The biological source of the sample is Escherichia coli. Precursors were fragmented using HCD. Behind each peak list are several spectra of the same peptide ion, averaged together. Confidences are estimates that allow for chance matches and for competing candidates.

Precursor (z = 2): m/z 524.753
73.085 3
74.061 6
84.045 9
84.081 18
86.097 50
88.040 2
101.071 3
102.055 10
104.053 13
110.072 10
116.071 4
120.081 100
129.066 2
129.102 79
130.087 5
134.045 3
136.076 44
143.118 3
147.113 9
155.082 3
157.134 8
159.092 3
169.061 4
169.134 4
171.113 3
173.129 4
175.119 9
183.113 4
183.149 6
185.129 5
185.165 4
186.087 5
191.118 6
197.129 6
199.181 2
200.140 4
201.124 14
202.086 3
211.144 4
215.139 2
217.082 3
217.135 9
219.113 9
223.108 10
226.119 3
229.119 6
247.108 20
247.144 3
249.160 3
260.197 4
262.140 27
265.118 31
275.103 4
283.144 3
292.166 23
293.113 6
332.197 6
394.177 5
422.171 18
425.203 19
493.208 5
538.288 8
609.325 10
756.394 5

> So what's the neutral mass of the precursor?
1047.491 Da, obtained as 2 × (m/z − 1.00728).

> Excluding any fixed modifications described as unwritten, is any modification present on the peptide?
Nope.

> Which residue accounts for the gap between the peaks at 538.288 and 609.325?
Here the gap is 71.037, a match for alanine (A) with its residue mass of 71.037.

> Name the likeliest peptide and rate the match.
EYFAIYKD
Confidence: high

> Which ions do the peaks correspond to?
immonium E-H2O 84.045; immonium K-NH3 84.081; immonium L/I 86.097; immonium D 88.040; a(1) 102.055; immonium F 120.081; y(1) 134.045; immonium Y 136.076; AI-CO internal 157.134; AI internal 185.129; FA-CO internal 191.118; FA internal 219.113; y(2) 262.140; a(2) 265.118; b(2)-H2O 275.103; YK internal 292.166; b(2) 293.113; FAI internal 332.197; b(3)-H2O 422.171; y(3) 425.203; b(4)-H2O 493.208; y(4) 538.288; y(5) 609.325; y(6) 756.394

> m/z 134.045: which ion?
The ion observed at m/z 134.045 is y(1). It represents the last residue (D), charge 1+.

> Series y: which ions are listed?
y1, y2, y3, y4, y5 and y6.

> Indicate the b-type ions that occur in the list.
b2.

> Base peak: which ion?
That's immonium F at m/z 120.081, in other words the immonium ion of phenylalanine.